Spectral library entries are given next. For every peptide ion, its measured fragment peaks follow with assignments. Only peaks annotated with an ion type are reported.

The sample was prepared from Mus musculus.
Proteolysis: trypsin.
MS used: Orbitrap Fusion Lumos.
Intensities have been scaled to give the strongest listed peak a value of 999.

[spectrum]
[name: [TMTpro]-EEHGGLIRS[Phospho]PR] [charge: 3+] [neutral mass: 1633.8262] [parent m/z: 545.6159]
1265.691[999] [b9-H3PO4]
563.299[474] [b2]
110.071[433] [imm. H]
175.119[332] [y1]
305.214[324] [whole tag]
974.564[314] [y9-H3PO4]
350.682[257] [b3^2+]
407.704[255] [b5^2+]
434.257[224] [b1]
552.306[160] [y10-H3PO4^2+]
P(correct): 0.99

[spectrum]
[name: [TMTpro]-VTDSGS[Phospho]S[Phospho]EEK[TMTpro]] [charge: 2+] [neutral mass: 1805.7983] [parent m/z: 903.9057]
404.282[999] [b1]
451.320[980] [y1]
620.357[910] [b3]
305.214[773] [whole tag]
854.917[441] [precursor-H3PO4^2+]
376.288[425] [a1]
580.362[291] [y2]
778.426[249] [y4-H3PO4]
764.411[248] [b5]
707.389[219] [b4]
833.433[214] [b6-H3PO4]
709.404[210] [y3]
505.330[193] [b2]
P(correct): 0.99

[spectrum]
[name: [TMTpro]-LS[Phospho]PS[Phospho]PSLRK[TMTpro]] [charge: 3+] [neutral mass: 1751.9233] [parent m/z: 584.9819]
904.589[999] [y5]
487.320[985] [b2-H3PO4]
1070.663[926] [y7-H3PO4]
451.320[774] [y1]
305.214[511] [whole tag]
418.298[314] [b1]
1168.664[154] [y7]
390.303[127] [a1]
P(correct): 0.90
Also possible: [TMTpro]-LS[Phospho]PSPS[Phospho]LRK[TMTpro], 0.05